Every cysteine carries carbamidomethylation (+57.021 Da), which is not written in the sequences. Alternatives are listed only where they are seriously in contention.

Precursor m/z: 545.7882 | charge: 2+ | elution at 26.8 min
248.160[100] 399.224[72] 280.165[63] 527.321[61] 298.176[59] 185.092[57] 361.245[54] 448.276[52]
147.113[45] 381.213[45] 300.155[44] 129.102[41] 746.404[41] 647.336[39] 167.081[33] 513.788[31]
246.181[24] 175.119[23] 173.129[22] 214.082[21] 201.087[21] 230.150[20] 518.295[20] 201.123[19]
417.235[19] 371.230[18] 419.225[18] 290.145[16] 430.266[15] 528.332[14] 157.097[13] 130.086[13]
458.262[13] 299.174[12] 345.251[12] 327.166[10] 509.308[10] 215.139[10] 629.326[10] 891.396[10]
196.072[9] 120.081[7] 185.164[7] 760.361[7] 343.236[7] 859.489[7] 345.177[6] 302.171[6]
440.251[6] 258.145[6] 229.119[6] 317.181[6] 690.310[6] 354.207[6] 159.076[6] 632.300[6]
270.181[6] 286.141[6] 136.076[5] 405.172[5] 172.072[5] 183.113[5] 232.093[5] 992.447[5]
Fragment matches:
147.113: y1 +K
248.160: y2 +T
419.225: y4 +GN
518.295: y5 +V
647.336: y6 +E
746.404: y7 +V
859.489: y8 +L
232.093: b3 +GSS
345.177: b4 +L
129.102: y1-H2O
130.086: y1-NH3
230.150: y2-H2O
629.326: y6-H2O
214.082: b3-H2O
327.166: b4-H2O
317.181: a4
286.141: internal EVG
First choice: GSSLVEVGNTK [99%]
PTMs: none; Formula: C45H79N13O18; Monoisotopic mass: 1089.5666 Da; Cleavages seen: 7 of 10; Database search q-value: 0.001; Order taken from the database: G1-S3, G8-N9

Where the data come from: Conditions of this sample: organism: Metallosphaera javensis; material: whole cells; treatment: none (host monoculture). The protease used was trypsin. Mass spectrometer: Orbitrap Exploris 480. Fragmentation method: HCD.